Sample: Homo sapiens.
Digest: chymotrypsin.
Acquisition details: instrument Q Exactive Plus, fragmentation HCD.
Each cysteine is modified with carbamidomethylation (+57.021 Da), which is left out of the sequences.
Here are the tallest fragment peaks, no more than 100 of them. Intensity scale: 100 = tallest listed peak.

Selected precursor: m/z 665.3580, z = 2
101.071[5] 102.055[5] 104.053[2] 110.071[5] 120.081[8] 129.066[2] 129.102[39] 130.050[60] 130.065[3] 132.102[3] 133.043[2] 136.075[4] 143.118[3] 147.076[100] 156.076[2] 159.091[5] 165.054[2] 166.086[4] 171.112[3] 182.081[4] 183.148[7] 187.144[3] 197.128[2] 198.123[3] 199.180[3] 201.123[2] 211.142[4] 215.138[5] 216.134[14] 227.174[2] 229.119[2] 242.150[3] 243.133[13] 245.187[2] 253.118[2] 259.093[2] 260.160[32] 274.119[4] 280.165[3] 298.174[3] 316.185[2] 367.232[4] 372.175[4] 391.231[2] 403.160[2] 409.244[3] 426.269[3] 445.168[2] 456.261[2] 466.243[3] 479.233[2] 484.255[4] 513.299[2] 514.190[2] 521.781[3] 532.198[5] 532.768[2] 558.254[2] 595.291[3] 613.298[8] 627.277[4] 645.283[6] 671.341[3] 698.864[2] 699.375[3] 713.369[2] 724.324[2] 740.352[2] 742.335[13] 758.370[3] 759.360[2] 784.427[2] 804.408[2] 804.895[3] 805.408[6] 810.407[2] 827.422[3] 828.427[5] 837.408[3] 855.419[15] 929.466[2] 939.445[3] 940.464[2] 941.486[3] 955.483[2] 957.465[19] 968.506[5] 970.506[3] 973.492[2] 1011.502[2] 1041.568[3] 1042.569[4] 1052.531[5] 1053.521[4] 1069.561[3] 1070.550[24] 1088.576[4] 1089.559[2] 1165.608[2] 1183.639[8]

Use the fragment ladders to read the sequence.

Charge 2+ and m/z 665.3580 put the neutral mass of the precursor at 1328.701 Da.

The b ions, taken from the N-terminus, build up from a proton (1.007):
b2 216.134: +215.127 = possibly K + S (order not shown)
b4 426.269: +210.135 = possibly L/I + P (order not shown)
b5 513.299: +87.030 = S
b6 699.375: +186.076 = W
b7 828.427: +129.052 = E
b8 957.465: +129.038 = E
b9 1070.550: +113.085 = L/I
b10 1183.639: +113.089 = L/I
Final b -> MH+ less water: 128.06 = Q

From these steps alone: [215.127][210.135]SWEELLQ. Read L as L or I.

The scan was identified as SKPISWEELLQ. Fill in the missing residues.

Gap 215.127 -> SK (215.127)
Gap 210.135 -> PI (210.137)
Total: 1328.698 Da calculated, 1328.701 Da from the precursor.

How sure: 0.99
Interpreted peaks:
- Q immonium, 101.071
- E immonium, 102.055
- y_1-H2O, 129.066
- y_1-NH3, 130.050
- y_1, 147.076
- W immonium, 159.091
- int(PI-CO), 183.148
- b_2-H2O, 198.123
- int(LL-CO), 199.180
- int(IS), 201.123
- int(PI), 211.142
- b_2, 216.134
- int(LL), 227.174
- y_2-H2O, 242.150
- y_2-NH3, 243.133
- int(EE), 259.093
- y_2, 260.160
- int(SW), 274.119
- int(PIS-H2O), 280.165
- int(PIS), 298.174
- int(EEL), 372.175
- int(SWE), 403.160
- b_4-NH3, 409.244
- b_4, 426.269
- int(WEE), 445.168
- b_8++, 479.233
- int(PISW), 484.255
- b_5, 513.299
- int(SWEE), 532.198
- int(WEEL), 558.254
- int(PISWE), 613.298
- b_6, 699.375
- int(PISWEE), 742.335
- b_7-H2O, 810.407
- b_7, 828.427
- a_8, 929.466
- b_8-H2O, 939.445
- b_8, 957.465
- b_9-H2O, 1052.531
- b_9-NH3, 1053.521
- b_9, 1070.550
- b_10, 1183.639